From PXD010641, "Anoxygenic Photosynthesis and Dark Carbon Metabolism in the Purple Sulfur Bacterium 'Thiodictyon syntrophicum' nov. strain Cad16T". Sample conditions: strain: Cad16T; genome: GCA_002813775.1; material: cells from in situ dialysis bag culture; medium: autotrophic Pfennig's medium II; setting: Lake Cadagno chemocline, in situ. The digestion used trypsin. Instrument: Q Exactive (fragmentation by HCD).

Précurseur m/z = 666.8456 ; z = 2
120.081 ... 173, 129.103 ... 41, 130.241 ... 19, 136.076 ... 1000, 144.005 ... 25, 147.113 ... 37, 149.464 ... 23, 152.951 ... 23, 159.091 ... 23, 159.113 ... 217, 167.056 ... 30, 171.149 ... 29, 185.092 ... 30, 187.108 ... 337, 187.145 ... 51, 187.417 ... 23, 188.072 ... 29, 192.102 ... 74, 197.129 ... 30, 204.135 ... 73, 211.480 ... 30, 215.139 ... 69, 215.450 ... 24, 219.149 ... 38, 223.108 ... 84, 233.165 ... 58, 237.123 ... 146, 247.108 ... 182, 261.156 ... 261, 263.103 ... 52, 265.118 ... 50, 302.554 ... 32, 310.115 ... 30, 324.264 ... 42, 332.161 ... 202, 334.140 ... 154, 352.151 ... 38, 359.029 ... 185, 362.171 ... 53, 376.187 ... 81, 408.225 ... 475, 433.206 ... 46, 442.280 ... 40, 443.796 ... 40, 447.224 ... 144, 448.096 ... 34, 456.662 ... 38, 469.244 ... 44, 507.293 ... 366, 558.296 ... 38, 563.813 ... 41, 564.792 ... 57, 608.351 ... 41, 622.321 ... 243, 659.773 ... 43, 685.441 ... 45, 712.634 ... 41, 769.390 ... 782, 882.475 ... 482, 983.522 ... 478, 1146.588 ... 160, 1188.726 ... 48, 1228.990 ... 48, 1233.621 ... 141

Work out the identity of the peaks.
120.08: immonium F, 129.10: y1-H2O, 136.08: immonium Y, 147.11: y1, 159.11: a2, 187.11: b2, 187.15: TL-CO internal, 197.13: TL-H2O internal, 204.14: y2, 215.14: TL internal, 237.12: YT-CO internal, 247.11: YT-H2O internal, 261.16: y3, 263.10: FD internal, 265.12: YT internal, 332.16: b3-H2O, 334.14: SYT-H2O internal, 352.15: SYT internal, 362.17: FDV internal, 376.19: LFD internal, 408.23: y4, 433.21: b4-H2O, 507.29: y5, 564.79: y10-H2O²⁺, 622.32: y6, 769.39: y7, 882.48: y8, 983.52: y9, 1146.59: y10, 1233.62: y11

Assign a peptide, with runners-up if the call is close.
* VSYTLFDVFGGK | 99%

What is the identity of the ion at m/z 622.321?
The peak at m/z 622.321 is assigned to y6, which represents the last 6 residues (DVFGGK), charge 1+.